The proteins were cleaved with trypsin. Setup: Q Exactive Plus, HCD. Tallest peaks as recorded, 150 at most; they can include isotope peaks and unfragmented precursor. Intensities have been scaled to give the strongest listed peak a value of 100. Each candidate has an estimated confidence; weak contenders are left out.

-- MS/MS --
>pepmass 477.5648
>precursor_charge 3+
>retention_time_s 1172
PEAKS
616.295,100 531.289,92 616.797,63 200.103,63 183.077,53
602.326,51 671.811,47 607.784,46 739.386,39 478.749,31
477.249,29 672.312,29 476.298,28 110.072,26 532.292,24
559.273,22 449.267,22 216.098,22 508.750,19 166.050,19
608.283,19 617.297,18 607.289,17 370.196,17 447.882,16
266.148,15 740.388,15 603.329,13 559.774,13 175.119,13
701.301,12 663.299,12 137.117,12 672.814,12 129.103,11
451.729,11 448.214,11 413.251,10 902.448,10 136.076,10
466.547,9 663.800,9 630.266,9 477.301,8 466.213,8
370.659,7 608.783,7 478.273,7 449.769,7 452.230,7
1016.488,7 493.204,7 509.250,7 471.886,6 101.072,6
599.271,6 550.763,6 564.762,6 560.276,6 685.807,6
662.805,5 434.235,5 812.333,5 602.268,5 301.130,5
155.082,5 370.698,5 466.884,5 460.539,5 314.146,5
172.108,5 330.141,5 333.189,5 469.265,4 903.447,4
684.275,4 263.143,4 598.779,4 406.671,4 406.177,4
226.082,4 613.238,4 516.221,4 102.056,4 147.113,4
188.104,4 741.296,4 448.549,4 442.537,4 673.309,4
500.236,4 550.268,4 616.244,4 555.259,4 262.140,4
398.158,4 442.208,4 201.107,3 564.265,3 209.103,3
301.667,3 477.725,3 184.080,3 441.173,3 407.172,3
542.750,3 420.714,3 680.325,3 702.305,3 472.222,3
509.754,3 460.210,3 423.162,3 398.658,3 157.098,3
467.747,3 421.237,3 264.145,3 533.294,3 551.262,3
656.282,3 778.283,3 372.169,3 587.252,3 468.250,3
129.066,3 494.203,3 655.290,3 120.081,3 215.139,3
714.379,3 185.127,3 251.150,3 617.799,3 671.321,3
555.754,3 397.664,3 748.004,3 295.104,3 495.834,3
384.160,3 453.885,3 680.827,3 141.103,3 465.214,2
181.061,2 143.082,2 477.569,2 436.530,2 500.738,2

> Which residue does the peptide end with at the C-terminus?
Arginine, symbol R.

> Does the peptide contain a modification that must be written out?
No, none to report.

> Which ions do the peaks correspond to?
mz,ion
101.072,imm Q
110.072,imm H
136.076,imm Y
172.108,a2
175.119,y1
183.077,b2-NH3
184.080,b2-NH3 M+1
188.104,internal NT-CO
200.103,b2
201.107,b2 M+1
209.103,internal HA
216.098,internal NT
266.148,y5 2+
301.130,internal YH
301.667,y6 2+
314.146,b3
330.141,internal NTN
333.189,y3
370.196,y7 2+
370.698,y7 2+ M+1
372.169,internal YHA
406.177,b7-H2O 2+
406.671,b7-NH3 2+
407.172,b7-NH3 2+ M+1
434.235,y4
451.729,y8 2+
452.230,y8 2+ M+1
453.885,y12 3+
471.886,p-NH3 3+
472.222,p-NH3 3+ M+1
493.204,internal NTNY
494.203,internal NTNY M+1
500.236,y9-NH3 2+
500.738,y9-NH3 2+ M+1
508.750,y9 2+
509.250,y9 2+ M+1
509.754,y9 2+ M+2
516.221,internal TNYH
531.289,y5
532.292,y5 M+1
533.294,y5 M+2
550.268,y10-H2O 2+
550.763,y10-NH3 2+
551.262,y10-NH3 2+ M+1
559.273,y10 2+
559.774,y10 2+ M+1
560.276,y10 2+ M+2
602.326,y6
603.329,y6 M+1
607.289,y11-H2O 2+
607.784,y11-NH3 2+
608.283,y11-NH3 2+ M+1
608.783,y11-NH3 2+ M+2
616.295,y11 2+
616.797,y11 2+ M+1
617.297,y11 2+ M+2
617.799,y11 2+ M+3
671.321,y12-H2O 2+
671.811,y12-NH3 2+
672.312,y12-NH3 2+ M+1
672.814,y12-NH3 2+ M+2
680.325,y12 2+
680.827,y12 2+ M+1
739.386,y7
740.388,y7 M+1
812.333,b7-NH3
902.448,y8
903.447,y8 M+1
1016.488,y9

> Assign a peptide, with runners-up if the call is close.
AQNTNYHAPTSAR, very strong